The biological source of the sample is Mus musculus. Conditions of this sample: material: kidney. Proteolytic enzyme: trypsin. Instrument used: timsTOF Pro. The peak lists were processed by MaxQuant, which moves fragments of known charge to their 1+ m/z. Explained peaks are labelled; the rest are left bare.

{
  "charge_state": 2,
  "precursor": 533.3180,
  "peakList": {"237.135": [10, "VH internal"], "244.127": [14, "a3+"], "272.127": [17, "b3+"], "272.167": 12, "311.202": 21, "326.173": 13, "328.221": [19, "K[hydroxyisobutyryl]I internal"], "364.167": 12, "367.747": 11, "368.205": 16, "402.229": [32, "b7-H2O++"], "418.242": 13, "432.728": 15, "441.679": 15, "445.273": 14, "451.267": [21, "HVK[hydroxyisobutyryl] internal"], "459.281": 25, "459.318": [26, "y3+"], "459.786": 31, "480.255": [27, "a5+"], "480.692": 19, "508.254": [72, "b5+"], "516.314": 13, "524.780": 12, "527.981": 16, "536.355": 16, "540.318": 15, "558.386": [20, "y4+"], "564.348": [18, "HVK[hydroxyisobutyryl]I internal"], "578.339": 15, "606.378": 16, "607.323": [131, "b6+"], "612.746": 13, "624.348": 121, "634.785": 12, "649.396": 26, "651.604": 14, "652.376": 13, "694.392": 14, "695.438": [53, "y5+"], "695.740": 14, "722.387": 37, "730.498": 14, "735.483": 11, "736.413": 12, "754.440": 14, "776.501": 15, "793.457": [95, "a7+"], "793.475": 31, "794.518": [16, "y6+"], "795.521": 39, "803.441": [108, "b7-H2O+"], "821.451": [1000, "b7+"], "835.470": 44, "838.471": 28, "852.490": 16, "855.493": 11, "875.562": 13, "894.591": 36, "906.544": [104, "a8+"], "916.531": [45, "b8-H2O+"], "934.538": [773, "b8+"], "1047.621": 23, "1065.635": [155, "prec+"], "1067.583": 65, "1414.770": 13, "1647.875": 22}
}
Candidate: GDVVHVK[hydroxyisobutyryl]IL
Reliability: high, 90%
PTMs: hydroxyisobutyrylation on K7 | Calculated mass: 1064.6230 Da | Intensity explained: 74% | Backbone bonds with an ion: 6 of 8 | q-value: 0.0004 | Protein match: Inorganic pyrophosphatase 2, mitochondrial (Ppa2, Q91VM9) | Residues: 176-184 | Protein's organism: Mus musculus | Peptide ends: one end was not made by the enzyme | Order not fixed by the main ion series: G1-V3